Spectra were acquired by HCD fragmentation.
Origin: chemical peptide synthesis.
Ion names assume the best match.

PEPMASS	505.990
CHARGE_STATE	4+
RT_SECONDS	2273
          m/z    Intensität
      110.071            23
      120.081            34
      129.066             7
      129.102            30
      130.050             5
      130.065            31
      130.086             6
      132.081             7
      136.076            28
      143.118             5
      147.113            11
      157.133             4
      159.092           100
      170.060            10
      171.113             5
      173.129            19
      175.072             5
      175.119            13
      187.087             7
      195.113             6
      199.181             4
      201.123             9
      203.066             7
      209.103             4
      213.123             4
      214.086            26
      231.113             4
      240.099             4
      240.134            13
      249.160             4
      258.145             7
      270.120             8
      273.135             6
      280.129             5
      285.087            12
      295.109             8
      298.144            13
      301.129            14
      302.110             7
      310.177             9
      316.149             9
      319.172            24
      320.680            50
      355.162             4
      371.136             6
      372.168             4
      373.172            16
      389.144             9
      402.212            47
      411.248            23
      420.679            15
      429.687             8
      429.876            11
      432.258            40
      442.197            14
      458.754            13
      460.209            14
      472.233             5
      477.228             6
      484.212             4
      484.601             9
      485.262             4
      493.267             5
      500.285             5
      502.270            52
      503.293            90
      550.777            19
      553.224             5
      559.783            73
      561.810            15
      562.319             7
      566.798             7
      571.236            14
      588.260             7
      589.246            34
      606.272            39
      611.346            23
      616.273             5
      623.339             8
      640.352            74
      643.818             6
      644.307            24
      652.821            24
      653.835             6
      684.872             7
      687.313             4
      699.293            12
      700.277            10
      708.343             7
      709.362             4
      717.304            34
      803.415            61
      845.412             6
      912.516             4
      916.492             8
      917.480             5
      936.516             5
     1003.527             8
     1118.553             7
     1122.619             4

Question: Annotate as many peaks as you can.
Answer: 175.12 -> y1 +R, 319.17 -> y3 +GS, 432.26 -> y4 +L, 503.29 -> y5 +A, 640.35 -> y6 +H, 320.68 -> y6²⁺, 803.42 -> y7 +Y, 402.21 -> y7²⁺, 916.49 -> y8 +I, 458.75 -> y8²⁺, 1003.53 -> y9 +S, 502.27 -> y9²⁺, 1118.55 -> y10 +D, 559.78 -> y10²⁺, 652.82 -> y11²⁺ +W, 258.15 -> b2 +KE, 373.17 -> b3 +D, 187.09 -> b3²⁺, 589.25 -> b5 +SE, 717.30 -> b6 +Q, 553.22 -> b9²⁺ +WDS, 616.27 -> b16³⁺, 493.27 -> y9-H2O²⁺, 550.78 -> y10-H2O²⁺, 643.82 -> y11-H2O²⁺, 644.31 -> y11-NH3²⁺, 708.34 -> y12-NH3²⁺, 240.13 -> b2-H2O, 355.16 -> b3-H2O, 442.20 -> b4-H2O, 571.24 -> b5-H2O, 699.29 -> b6-H2O, 700.28 -> b6-NH3, 143.12 -> LG-CO internal, 171.11 -> LG internal, 173.13 -> SI-CO internal, 175.07 -> DS-CO internal, 201.12 -> SI internal, 203.07 -> DS internal, 209.10 -> HA internal, 273.14 -> YH-CO internal, 301.13 -> YH internal, 316.15 -> DSI internal, 371.14 -> WDS-H2O internal, 372.17 -> YHA internal, 389.14 -> WDS internal, 110.07 -> imm H, 136.08 -> imm Y, 159.09 -> imm W

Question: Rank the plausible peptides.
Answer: KEDSEQWDSIYHALGSR - 0.99

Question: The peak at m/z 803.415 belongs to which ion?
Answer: The m/z 803.415 peak is y7, meaning the last 7 residues (YHALGSR), charge 1+.